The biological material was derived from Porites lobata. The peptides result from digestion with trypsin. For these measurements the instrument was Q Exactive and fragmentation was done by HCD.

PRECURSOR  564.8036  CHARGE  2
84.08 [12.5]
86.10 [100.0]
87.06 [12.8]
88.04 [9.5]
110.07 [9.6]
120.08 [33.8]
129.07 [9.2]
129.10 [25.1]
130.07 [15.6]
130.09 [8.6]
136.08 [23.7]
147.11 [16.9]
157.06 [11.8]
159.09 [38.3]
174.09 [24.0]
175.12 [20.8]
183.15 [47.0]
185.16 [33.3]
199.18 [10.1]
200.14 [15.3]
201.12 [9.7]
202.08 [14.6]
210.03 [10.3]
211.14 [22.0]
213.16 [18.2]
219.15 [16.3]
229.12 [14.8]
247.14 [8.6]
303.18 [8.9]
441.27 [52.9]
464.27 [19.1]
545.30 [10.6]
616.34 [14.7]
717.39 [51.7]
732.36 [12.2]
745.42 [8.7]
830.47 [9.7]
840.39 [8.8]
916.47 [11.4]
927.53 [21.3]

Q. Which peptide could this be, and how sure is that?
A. NSPITAIEGAR, 99%

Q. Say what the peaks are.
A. 86.10 = immonium L/I | 87.06 = a_1 | 174.09 = a_2 | 175.12 = y_1 | 202.08 = b_2 | 303.18 = y_3 | 464.27 = y_9^2 | 545.30 = y_5 | 616.34 = y_6 | 717.39 = y_7 | 830.47 = y_8 | 927.53 = y_9

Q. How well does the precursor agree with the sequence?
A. The calculated value is m/z 564.8040, and the resulting error is -0.7 ppm.

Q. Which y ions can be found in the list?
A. y1, y3, y5, y6, y7, y8 and y9.

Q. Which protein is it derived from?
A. Glycerate kinase (PLOB_00042907, A0ABN8N105), residues 140 to 150.